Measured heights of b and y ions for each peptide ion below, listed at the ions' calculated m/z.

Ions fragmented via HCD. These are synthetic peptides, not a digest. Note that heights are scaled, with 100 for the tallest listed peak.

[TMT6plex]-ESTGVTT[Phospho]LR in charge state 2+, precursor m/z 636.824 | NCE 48
175.119 100 y1
288.203 33 y2
359.213 35 b1
446.245 20 b2
547.292 21 b3
604.314 85 b4
703.382 21 b5
804.430 3 b6

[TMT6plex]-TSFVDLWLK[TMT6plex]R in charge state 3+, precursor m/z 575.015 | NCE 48
175.119 78 y1
266.692 3 y2^2+
323.234 4 y3^2+
331.218 28 b1
416.274 8 y4^2+
418.250 47 b2
472.816 60 y5^2+
530.329 3 y6^2+
532.377 5 y2
565.318 59 b3
579.863 2 y7^2+
645.461 6 y3
653.398 3 y8^2+
664.387 17 b4
696.914 5 y9^2+
779.414 100 b5
831.540 5 y4
892.498 16 b6
944.624 7 y5
1059.651 5 y6
1078.577 3 b7
1158.720 3 y7

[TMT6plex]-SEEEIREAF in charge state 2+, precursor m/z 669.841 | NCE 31
166.086 12 y1
237.123 7 y2
317.202 8 b1
366.166 2 y3
446.245 16 b2
487.261 26 b6^2+
522.267 5 y4
551.783 20 b7^2+
575.287 24 b3
587.301 25 b8^2+
635.351 69 y5
704.330 100 b4
764.394 15 y6
817.414 25 b5
893.436 15 y7
1022.479 11 y8

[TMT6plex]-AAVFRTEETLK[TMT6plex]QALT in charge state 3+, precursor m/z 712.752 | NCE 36
120.066 13 y1
233.150 26 y2
301.207 74 b1
372.244 55 b2
387.745 64 b5^2+
432.245 6 y4
438.269 13 b6^2+
471.313 100 b3
502.790 74 b7^2+
567.311 84 b8^2+
617.835 26 b9^2+
618.381 45 b4
674.377 19 b10^2+
759.938 6 y11^2+
789.503 35 y5
833.472 13 y12^2+
853.006 26 b11^2+
883.006 10 y13^2+
902.587 19 y6
917.035 35 b12^2+
918.525 42 y14^2+
952.554 19 b13^2+
1003.635 35 y7
1132.677 23 y8
1347.747 13 b10
1362.768 13 y10

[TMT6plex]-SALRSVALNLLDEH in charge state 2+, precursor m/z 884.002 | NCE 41
156.077 100 y1
285.119 13 y2
317.202 7 b1
388.239 8 b2
400.146 13 y3
457.785 5 b7^2+
501.323 7 b3
513.230 3 y4
514.327 7 b8^2+
571.348 46 b9^2+
627.890 12 b10^2+
657.424 6 b4
684.432 5 b11^2+
741.946 22 b12^2+
744.457 2 b5
806.467 2 b13^2+
843.525 2 b6
914.562 5 b7
1027.646 3 b8
1141.689 15 b9
1254.773 4 b10
1482.884 18 b12

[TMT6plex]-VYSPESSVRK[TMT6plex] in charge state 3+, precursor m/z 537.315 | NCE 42
266.692 3 y2^2+
316.226 7 y3^2+
329.239 52 b1
359.742 8 y4^2+
376.276 61 y1
403.258 51 y5^2+
492.302 40 b2
516.306 32 y7^2+
559.822 20 y8^2+
579.334 100 b3
617.835 7 b9^2+
641.354 63 y9^2+
805.429 26 b5
892.461 6 b6
979.493 6 b7
1031.605 24 y7
1118.637 16 y8
1281.700 10 y9

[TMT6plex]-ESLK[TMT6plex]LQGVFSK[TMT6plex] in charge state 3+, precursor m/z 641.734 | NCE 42
359.213 69 b1
376.276 64 y1
446.245 63 b2
458.797 93 b4^2+
463.308 78 y2
515.339 42 b5^2+
559.329 42 b3
579.368 57 b6^2+
607.879 94 b7^2+
610.376 100 y3
657.413 34 b8^2+
682.937 16 y8^2+
709.445 20 y4
730.948 11 b9^2+
739.479 7 y9^2+
766.466 78 y5
774.464 8 b10^2+
782.995 18 y10^2+
894.525 27 y6
916.587 16 b4
1007.609 28 y7
1029.671 9 b5
1214.751 4 b7

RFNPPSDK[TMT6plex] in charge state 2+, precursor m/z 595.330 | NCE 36
304.177 10 b2
338.197 6 y4^2+
376.276 100 y1
386.724 34 y5^2+
418.220 38 b3
491.303 9 y2
515.273 4 b4
578.335 11 y3
675.387 30 y4
772.440 71 y5
814.384 73 b7
886.483 12 y6
1033.552 95 y7

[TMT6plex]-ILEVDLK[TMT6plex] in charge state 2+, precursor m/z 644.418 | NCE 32
343.254 64 b1
376.276 26 y1
456.338 30 b2
489.360 100 y2
585.381 46 b3
604.387 27 y3
684.449 19 b4
703.455 31 y4
799.476 84 b5
832.498 31 y5
912.560 12 b6
945.582 66 y6

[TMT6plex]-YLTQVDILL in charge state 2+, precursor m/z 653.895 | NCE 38
132.102 2 y1
245.186 14 y2
393.234 10 b1
506.318 20 b2
607.365 18 b3
735.424 37 b4
834.492 8 b5
949.519 100 b6
1062.603 8 b7

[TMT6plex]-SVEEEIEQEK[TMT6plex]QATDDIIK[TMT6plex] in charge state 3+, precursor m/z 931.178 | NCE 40
317.202 56 b1
376.276 100 y1
416.271 26 b2
489.360 33 y2
545.313 43 b3
602.444 42 y3
674.356 43 b4
717.471 24 y4
745.453 4 y9^2+
803.398 73 b5
830.446 15 b10^2+
832.498 8 y5
894.475 9 b11^2+
916.482 30 b6
929.994 9 b12^2+
933.545 11 y6
1004.583 20 y7
1045.525 27 b7
1095.544 19 b15^2+
1132.641 7 y8
1173.584 19 b8
1302.626 19 b9

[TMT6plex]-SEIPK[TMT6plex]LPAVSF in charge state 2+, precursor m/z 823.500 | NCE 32
166.086 2 y1
253.118 4 y2
317.202 7 b1
352.187 2 y3
446.245 38 b2
507.323 21 b5^2+
520.277 14 y5
559.329 47 b3
563.865 82 b6^2+
612.392 7 b7^2+
633.361 3 y6
647.910 97 b8^2+
656.382 2 b4
697.445 100 b9^2+
740.961 40 b10^2+
990.619 2 y7
1013.640 6 b5
1087.671 33 y8
1126.724 12 b6
1200.755 6 y9
1294.813 1 b8
1329.798 2 y10